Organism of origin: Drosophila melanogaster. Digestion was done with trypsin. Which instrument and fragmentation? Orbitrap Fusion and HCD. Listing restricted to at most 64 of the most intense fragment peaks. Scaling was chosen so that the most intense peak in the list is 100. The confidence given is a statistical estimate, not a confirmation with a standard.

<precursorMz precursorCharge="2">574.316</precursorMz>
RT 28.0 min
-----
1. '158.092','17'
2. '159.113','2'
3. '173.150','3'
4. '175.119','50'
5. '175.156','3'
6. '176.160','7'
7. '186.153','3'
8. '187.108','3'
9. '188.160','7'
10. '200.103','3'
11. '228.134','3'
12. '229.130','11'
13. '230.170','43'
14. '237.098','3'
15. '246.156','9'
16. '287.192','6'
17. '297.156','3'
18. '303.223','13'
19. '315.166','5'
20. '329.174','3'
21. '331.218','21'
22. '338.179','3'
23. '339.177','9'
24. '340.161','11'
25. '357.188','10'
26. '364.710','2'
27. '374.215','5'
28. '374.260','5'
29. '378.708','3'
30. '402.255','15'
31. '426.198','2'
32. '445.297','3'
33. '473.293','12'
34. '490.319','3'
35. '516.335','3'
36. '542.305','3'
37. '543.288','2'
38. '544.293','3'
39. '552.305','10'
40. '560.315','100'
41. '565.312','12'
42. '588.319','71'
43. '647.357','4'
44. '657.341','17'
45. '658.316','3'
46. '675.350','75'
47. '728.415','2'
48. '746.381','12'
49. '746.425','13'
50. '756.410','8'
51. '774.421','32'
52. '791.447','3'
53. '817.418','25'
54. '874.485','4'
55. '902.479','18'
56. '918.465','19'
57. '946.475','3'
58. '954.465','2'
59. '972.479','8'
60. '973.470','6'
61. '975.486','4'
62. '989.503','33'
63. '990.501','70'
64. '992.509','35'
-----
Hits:
#1 [TMT6plex]-TAADSVQAR - 0.99
Modifications: a TMT 6/10/11-plex tag on the N-terminus
Formula: C44[13C]4H83N14[15N]O17
Calculated monoisotopic mass: 1146.6196 Da
Share of listed intensity explained: 71%
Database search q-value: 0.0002
Observed mass: 1146.617 Da
Residues the ladder does not order: none
Peaks accounted for: 175.119 y1; 246.156 y2; 374.215 y3; 560.315 y5; 338.179 y6++; 746.381 y7; 817.418 y8; 331.218 b1; 402.255 b2; 473.293 b3; 588.319 b4; 675.350 b5; 774.421 b6; 902.479 b7; 158.092 y1-NH3; 229.130 y2-NH3; 357.188 y3-NH3; 542.305 y5-H2O; 543.288 y5-NH3; 658.316 y6-NH3; 657.341 b5-H2O; 756.410 b6-H2O; 303.223 a1; 374.260 a2; 445.297 a3; 647.357 a5; 746.425 a6; 874.485 a7; 565.312 precursor-H2O++; 159.113 int(SV-CO); 187.108 int(SV); 200.103 int(QA); 228.134 int(VQ); 297.156 int(SVQ-H2O); 315.166 int(SVQ); 230.170 whole tag